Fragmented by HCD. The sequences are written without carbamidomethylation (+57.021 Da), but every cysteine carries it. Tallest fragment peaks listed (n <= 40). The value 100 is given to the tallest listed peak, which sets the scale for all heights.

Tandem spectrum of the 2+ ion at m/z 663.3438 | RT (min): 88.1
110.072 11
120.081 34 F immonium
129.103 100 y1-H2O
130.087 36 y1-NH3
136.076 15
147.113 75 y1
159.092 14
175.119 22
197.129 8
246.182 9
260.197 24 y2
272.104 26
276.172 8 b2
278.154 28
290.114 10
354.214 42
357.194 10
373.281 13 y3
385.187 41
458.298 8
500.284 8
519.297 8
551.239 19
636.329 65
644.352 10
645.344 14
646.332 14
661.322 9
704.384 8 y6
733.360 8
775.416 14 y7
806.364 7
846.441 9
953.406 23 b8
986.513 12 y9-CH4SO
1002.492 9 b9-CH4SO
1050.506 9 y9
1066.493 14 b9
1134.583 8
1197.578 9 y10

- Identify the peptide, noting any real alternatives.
  KFM[Oxidation]QASEDLLK - confident, 99%

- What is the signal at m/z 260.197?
  The m/z 260.197 peak is y2, meaning the last 2 residues (LK), charge 1+.

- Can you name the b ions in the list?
  b2, b8 and b9.